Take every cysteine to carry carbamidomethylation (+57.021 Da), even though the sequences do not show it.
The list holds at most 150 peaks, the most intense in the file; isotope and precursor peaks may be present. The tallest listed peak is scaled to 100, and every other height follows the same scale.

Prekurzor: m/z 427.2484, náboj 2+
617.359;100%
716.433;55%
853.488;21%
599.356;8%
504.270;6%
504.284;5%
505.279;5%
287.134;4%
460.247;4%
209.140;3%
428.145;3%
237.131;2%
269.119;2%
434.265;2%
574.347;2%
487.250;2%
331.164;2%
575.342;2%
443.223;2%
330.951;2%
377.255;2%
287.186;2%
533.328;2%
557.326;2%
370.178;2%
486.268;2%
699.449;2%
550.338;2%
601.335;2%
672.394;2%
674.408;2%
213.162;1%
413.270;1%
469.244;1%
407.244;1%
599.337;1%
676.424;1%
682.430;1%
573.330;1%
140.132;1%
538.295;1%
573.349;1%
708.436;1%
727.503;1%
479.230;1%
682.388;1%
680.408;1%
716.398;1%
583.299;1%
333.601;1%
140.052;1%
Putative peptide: HVLTVER [99%]
Monoisotopic mass: 852.4818 Da
Precursor mass error: +0.6 ppm
Explained intensity: 75%
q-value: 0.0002
Source protein: Tryptophan 2,3-dioxygenase (kynA, Q9A4E8)
Taxon: Caulobacter vibrioides
Observed mass: 852.482 Da
Residues whose order the peaks leave open: T4-V5, E6-R7
Annotated peaks: 209.140 a2+, 213.162 int(VL), 237.131 b2+, 287.134 y2-NH3+, 486.268 y4-H2O+, 487.250 y4-NH3+, 504.284 y4+, 550.338 b5+, 599.356 y5-H2O+, 617.359 y5+, 716.433 y6+, 853.488 parent+

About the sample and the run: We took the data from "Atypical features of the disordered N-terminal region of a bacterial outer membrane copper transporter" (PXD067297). The sample derives from Caulobacter vibrioides NA1000. Sample conditions: strain: NA1000; medium: PYE. Digestion: trypsin. The peptides were measured on timsTOF Pro.